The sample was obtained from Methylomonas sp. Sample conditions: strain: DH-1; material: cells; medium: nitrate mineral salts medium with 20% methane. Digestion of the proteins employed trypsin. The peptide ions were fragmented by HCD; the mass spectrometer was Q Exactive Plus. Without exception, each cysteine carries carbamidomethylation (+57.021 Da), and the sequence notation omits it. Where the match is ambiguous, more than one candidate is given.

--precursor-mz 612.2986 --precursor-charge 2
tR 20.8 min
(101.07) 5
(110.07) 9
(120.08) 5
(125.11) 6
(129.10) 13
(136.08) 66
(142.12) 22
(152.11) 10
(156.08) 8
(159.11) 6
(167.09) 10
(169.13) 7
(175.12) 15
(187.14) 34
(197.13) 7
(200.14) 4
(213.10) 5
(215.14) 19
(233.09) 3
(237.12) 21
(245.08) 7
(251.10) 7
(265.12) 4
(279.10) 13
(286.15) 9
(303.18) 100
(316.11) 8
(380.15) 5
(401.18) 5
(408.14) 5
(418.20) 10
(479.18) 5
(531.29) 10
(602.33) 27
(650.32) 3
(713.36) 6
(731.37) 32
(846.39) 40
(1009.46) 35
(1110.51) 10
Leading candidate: LTYDEAIDQR
Match probability: 99%
Elemental formula: C52H82N14O20
Calculated mass: 1222.5830 Da
Intensity explained: 82%
Cleavages seen: 9 of 9
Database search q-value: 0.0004
Neutral mass: 1222.583 Da
Stretches of unproven order: none
Peaks accounted for: 175.12 [y1] | 303.18 [y2] | 418.20 [y3] | 531.29 [y4] | 602.33 [y5] | 731.37 [y6] | 846.39 [y7] | 1009.46 [y8] | 1110.51 [y9] | 215.14 [b2] | 286.15 [y2-NH3] | 401.18 [y3-NH3] | 713.36 [y6-H2O] | 197.13 [b2-H2O] | 187.14 [a2] | 237.12 [int TY-CO] | 245.08 [int DE] | 251.10 [int YD-CO] | 265.12 [int TY] | 279.10 [int YD] | 316.11 [int DEA] | 380.15 [int TYD] | 408.14 [int YDE] | 479.18 [int YDEA] | 101.07 [imm Q] | 136.08 [imm Y]